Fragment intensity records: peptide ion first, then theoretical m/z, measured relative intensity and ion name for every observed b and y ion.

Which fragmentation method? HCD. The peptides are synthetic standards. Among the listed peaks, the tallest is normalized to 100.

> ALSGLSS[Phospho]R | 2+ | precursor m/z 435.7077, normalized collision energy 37
175.119(100) [y1]|185.128(54) [b2]|329.182(2) [b4]|429.149(3) [y3]|686.287(17) [y6]

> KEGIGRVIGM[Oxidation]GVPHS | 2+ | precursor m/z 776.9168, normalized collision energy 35
243.109(40) [y2]|258.145(2) [b2]|340.162(100) [y3]|427.266(1) [b8²⁺]|496.251(2) [y5]
529.295(2) [b10²⁺]|557.805(8) [b11²⁺]|607.340(9) [b12²⁺]|641.373(4) [b6]|648.348(3) [y13²⁺]
655.866(2) [b13²⁺]|700.308(1) [y7]|724.396(5) [b14²⁺]|740.441(2) [b7]|853.525(4) [b8]
910.547(2) [b9]|1057.582(2) [b10]|1114.604(7) [b11]|1213.672(25) [b12]

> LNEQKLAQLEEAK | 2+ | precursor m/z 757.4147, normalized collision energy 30
147.113(16) [y1]|218.150(24) [y2]|228.134(2) [b2]|347.193(17) [y3]|476.235(24) [y4]
579.330(3) [y10²⁺]|589.319(31) [y5]|613.330(22) [b5]|684.362(5) [b12²⁺]|700.873(24) [y12²⁺]
717.378(34) [y6]|726.414(23) [b6]|788.415(100) [y7]|797.452(12) [b7]|901.499(84) [y8]
925.510(8) [b8]|1038.594(6) [b9]|1167.637(4) [b10]|1296.679(4) [b11]|1367.717(3) [b12]
1400.738(2) [y12]

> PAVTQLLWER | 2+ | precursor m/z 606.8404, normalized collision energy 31
169.097(74) [b2]|175.119(15) [y1]|268.166(33) [b3]|304.162(8) [y2]|369.213(8) [b4]
490.241(22) [y3]|497.272(8) [b5]|603.325(25) [y4]|610.356(9) [b6]|716.409(31) [y5]
723.440(4) [b7]|844.468(35) [y6]|945.515(100) [y7]|1044.584(61) [y8]|1115.621(34) [y9]

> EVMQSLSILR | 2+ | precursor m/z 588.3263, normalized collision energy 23
175.119(26) [y1]|229.118(48) [b2]|288.203(20) [y2]|360.159(13) [b3]|401.287(15) [y3]
408.751(17) [y7²⁺]|474.271(87) [y8²⁺]|488.319(61) [y4]|575.249(9) [b5]|601.403(35) [y5]
688.435(100) [y6]|816.494(72) [y7]|947.534(72) [y8]

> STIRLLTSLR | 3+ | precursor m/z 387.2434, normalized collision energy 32
175.119(57) [y1]|189.087(11) [b2]|229.640(5) [b4²⁺]|288.203(23) [y2]|375.235(33) [y3]
429.780(12) [y7²⁺]|458.272(31) [b4]|476.283(52) [y4]|486.322(100) [y8²⁺]|536.846(31) [y9²⁺]
571.356(19) [b5]|589.367(15) [y5]|684.440(15) [b6]|702.451(17) [y6]

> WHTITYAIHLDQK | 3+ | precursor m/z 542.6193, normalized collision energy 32
147.113(15) [y1]|275.171(39) [y2]|320.674(25) [y5²⁺]|324.146(100) [b2]|377.216(6) [y6²⁺]
390.198(15) [y3]|412.735(4) [y7²⁺]|425.193(11) [b3]|437.216(1) [b7²⁺]|503.282(25) [y4]
538.277(3) [b4]|544.790(16) [y9²⁺]|562.288(6) [b9²⁺]|601.332(6) [y10²⁺]|618.830(2) [b10²⁺]
639.325(5) [b5]|640.341(41) [y5]|651.856(14) [y11²⁺]|676.343(12) [b11²⁺]|720.386(7) [y12²⁺]
740.373(2) [b12²⁺]|753.425(13) [y6]|802.388(5) [b6]|824.462(12) [y7]|873.425(9) [b7]
986.509(4) [b8]|987.526(9) [y8]|1088.573(17) [y9]|1201.658(2) [y10]

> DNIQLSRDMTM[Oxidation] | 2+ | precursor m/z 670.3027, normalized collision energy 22
166.053(100) [y1]|230.077(76) [b2]|267.101(48) [y2]|343.161(40) [b3]|471.220(24) [b4]
499.226(12) [y8²⁺]|513.168(8) [y4]|555.768(32) [y9²⁺]|584.304(24) [b5]|587.780(8) [b10²⁺]
669.269(16) [y5]|756.302(76) [y6]|827.437(12) [b7]|869.386(84) [y7]|942.464(8) [b8]
997.444(80) [y8]|1073.504(40) [b9]|1110.528(12) [y9]|1174.552(60) [b10]

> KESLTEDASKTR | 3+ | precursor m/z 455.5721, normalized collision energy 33
175.119(57) [y1]|202.634(6) [y3²⁺]|246.150(31) [y4²⁺]|258.145(11) [b2]|276.167(41) [y2]
281.669(56) [y5²⁺]|339.182(31) [y6²⁺]|345.177(9) [b3]|402.193(6) [b7²⁺]|403.704(7) [y7²⁺]
404.262(43) [y3]|437.711(4) [b8²⁺]|454.228(54) [y8²⁺]|458.261(15) [b4]|491.294(100) [y4]
510.770(24) [y9²⁺]|545.275(26) [b10²⁺]|554.286(65) [y10²⁺]|559.309(13) [b5]|562.331(67) [y5]
618.807(54) [y11²⁺]|677.358(76) [y6]|688.351(11) [b6]|803.378(28) [b7]|806.400(44) [y7]
874.415(4) [b8]|907.448(52) [y8]|1020.532(4) [y9]

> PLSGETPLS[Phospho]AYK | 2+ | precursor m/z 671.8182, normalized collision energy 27
147.113(22) [y1]|211.144(100) [b2]|298.176(31) [b3]|310.176(14) [y2]|355.198(14) [b4]
381.213(9) [y3]|484.240(26) [b5]|548.212(6) [y4]|585.288(26) [b6]|758.348(30) [y6]
795.425(6) [b8]|859.396(23) [y7]|1033.460(36) [b10]|1045.460(15) [y9]|1132.492(97) [y10]
1245.576(8) [y11]

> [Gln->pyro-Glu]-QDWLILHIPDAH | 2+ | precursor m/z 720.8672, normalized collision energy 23
156.077(66) [y1]|227.114(100) [y2]|342.141(5) [y3]|345.172(3) [y6²⁺]|401.714(5) [y7²⁺]
413.146(28) [b3]|439.194(100) [y4]|458.256(14) [y8²⁺]|514.798(12) [y9²⁺]|526.230(82) [b4]
552.278(42) [y5]|607.838(42) [y10²⁺]|639.314(52) [b5]|689.337(71) [y6]|752.398(14) [b6]
802.421(79) [y7]|889.457(35) [b7]|915.505(25) [y8]|1002.541(59) [b8]|1028.589(3) [y9]
1099.594(3) [b9]|1214.620(55) [b10]|1285.658(32) [b11]